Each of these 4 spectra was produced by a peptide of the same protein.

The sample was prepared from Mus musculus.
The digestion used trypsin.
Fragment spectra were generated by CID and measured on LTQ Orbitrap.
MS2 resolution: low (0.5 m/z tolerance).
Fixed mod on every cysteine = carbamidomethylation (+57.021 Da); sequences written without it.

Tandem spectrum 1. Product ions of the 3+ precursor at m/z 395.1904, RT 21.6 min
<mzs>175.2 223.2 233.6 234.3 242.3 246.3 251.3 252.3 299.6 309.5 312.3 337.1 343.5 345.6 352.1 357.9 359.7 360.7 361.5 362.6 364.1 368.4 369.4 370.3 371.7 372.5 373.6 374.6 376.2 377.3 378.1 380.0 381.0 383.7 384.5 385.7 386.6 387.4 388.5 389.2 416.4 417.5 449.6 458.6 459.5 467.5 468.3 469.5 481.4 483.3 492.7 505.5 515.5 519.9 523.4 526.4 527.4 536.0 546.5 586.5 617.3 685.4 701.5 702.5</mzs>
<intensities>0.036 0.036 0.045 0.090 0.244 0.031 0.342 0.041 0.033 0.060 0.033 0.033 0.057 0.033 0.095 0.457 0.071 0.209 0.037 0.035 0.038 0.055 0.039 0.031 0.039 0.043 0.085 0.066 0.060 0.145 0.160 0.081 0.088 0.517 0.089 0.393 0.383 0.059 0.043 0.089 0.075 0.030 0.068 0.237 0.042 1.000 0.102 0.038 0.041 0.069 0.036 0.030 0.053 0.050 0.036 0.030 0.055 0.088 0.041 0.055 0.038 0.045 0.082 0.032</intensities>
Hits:
1) LHFTSDGNHR | 99%
Explained peaks: 175.2 y1, 242.3 y4²⁺, 251.3 b2, 312.3 y2, 357.9 y9³⁺, 380.0 b7²⁺, 458.6 y8-H2O²⁺, 467.5 y8²⁺, 483.3 y4, 536.0 y9²⁺, 586.5 b5, 685.4 y6, 701.5 b6, 702.5 b6 isotope

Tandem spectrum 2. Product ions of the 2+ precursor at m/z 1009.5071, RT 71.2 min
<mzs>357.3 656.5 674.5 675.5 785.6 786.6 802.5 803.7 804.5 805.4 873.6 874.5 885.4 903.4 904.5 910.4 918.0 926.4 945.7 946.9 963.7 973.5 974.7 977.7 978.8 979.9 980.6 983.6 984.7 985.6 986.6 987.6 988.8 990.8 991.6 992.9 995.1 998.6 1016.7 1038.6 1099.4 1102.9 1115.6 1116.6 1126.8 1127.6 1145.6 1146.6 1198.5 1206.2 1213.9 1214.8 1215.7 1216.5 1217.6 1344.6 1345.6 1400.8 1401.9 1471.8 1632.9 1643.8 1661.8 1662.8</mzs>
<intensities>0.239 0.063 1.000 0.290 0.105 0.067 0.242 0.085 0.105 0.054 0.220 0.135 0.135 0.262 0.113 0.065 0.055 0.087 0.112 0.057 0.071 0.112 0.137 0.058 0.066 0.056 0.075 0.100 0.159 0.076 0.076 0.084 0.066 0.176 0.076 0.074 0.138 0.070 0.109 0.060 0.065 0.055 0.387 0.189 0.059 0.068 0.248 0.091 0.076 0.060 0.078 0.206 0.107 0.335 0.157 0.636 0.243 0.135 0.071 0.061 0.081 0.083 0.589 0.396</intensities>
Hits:
1) DALSCAWVIEAQPGYPIK | 99%
Explained peaks: 357.3 y3, 656.5 y6-H2O, 674.5 y6, 675.5 y6 isotope, 785.6 y7-NH3, 786.6 y7-NH3 isotope, 802.5 y7, 803.7 y7 isotope, 804.5 b7, 805.4 b7 isotope, 873.6 y8, 874.5 y8 isotope, 885.4 b8-H2O, 903.4 b8, 904.5 b8 isotope, 998.6 b9-H2O, 1016.7 b9, 1115.6 y10, 1116.6 y10 isotope, 1127.6 b10-H2O, 1145.6 b10, 1146.6 b10 isotope, 1198.5 b11-H2O, 1214.8 y11, 1215.7 y11 isotope, 1216.5 b11, 1217.6 b11 isotope, 1344.6 b12, 1345.6 b12 isotope, 1400.8 y12, 1401.9 y12 isotope, 1471.8 y13, 1643.8 b15-H2O, 1661.8 b15, 1662.8 b15 isotope

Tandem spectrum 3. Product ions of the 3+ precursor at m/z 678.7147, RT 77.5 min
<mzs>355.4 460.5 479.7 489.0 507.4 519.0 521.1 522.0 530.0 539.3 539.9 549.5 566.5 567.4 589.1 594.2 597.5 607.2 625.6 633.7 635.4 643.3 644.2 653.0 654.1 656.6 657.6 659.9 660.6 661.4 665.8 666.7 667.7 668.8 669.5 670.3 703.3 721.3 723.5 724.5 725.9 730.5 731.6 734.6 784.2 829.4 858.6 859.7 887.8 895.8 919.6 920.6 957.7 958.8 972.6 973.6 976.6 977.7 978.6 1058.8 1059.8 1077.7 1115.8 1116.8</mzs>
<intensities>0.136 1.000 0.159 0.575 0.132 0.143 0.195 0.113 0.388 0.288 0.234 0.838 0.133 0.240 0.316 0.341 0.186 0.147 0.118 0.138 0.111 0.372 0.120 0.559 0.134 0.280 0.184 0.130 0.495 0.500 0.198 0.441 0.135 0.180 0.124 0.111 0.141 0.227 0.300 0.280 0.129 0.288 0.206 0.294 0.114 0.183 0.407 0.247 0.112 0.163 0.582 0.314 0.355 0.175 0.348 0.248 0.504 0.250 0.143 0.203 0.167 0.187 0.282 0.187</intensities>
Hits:
1) LLLQVYQVTGPVESFVNK | 99%
Explained peaks: 460.5 y8²⁺, 489.0 y9²⁺, 507.4 y4, 530.0 b9²⁺, 539.3 y10²⁺, 549.5 b10-H2O²⁺ or b5-H2O, 567.4 b5, 589.1 y11²⁺, 594.2 y5, 607.2 b11²⁺, 653.0 y12²⁺, 656.6 b12²⁺, 723.5 y6, 730.5 b6, 734.6 y13²⁺, 784.2 y14²⁺, 858.6 b7, 859.7 b7 isotope, 887.8 b16²⁺, 919.6 y8, 920.6 y8 isotope, 957.7 b8, 958.8 b8 isotope, 976.6 y9, 977.7 y9 isotope, 1058.8 b9, 1059.8 b9 isotope, 1077.7 y10, 1115.8 b10, 1116.8 b10 isotope

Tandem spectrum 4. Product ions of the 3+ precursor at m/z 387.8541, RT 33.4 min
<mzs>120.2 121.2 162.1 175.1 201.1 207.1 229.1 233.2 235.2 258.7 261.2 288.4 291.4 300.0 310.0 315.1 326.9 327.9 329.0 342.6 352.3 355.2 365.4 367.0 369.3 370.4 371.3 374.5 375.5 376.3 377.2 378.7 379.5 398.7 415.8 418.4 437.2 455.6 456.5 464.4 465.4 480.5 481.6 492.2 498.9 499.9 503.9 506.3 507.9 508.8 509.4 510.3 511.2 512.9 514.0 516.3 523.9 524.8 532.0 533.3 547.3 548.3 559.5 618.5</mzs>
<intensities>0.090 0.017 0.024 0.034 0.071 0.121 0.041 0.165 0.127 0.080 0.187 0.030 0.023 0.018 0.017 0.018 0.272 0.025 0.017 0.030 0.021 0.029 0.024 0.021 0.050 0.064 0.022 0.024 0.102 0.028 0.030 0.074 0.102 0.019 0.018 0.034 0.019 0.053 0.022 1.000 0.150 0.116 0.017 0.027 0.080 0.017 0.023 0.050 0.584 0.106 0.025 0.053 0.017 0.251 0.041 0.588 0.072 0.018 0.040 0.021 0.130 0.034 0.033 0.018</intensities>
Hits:
1) FSCDAGHVLR | 99%
Explained peaks: 120.2 imm. F, 175.1 y1, 207.1 a2, 235.2 b2, 326.9 y6²⁺, 375.5 y7-H2O²⁺, 377.2 b3-H2O, 464.4 y8²⁺, 492.2 b4-H2O, 498.9 y9-H2O²⁺, 507.9 y9²⁺, 510.3 b4, 511.2 b4 isotope

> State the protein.
CUB and Sushi multiple domains 2 (Csmd2, V9GX34).